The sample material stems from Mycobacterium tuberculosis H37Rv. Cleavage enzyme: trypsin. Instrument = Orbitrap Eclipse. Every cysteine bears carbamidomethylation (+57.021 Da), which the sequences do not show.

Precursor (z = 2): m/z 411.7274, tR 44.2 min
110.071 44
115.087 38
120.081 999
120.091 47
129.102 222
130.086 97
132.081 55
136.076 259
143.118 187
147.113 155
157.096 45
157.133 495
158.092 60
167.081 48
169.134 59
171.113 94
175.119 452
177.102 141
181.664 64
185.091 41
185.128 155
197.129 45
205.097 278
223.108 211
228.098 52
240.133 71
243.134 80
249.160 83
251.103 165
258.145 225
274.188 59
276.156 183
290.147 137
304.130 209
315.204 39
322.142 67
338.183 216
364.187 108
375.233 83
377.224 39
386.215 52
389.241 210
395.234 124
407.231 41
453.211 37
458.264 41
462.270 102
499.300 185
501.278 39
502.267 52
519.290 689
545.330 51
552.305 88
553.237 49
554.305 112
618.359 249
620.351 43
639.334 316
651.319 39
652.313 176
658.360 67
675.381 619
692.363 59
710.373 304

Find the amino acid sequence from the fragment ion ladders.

In neutral form, the 2+ precursor at m/z 411.7274 has a mass of 821.440 Da.

y ions: C-terminus first, starting mass water plus a proton (19.018):
y1 175.119: +156.101 = R
y2 274.188: +99.069 = V
y3 375.233: +101.045 = T
y4 462.270: +87.037 = S
y5 519.290: +57.020 = G
y6 618.359: +99.069 = V
y7 675.381: +57.022 = G
The whole peptide (MH+) lies 147.07 above the last y ion, matching F

So the match is FGVGSTVR, and its mass works out to 821.440 Da.

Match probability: 0.99
Explained peaks: 175.119 is y1 +R; 274.188 is y2 +V; 375.233 is y3 +T; 462.270 is y4 +S; 519.290 is y5 +G; 618.359 is y6 +V; 675.381 is y7 +G; 205.097 is b2 +FG; 158.092 is y1-17; 501.278 is y5-18; 502.267 is y5-17; 658.360 is y7-17; 177.102 is a2; 120.081 is imm F
Probably co-isolated: LASYLEK [z=2] - 147.113 is y1; 185.128 is b2; 276.156 is y2; 389.241 is y3; 552.305 is y4; 639.334 is y5; 710.373 is y6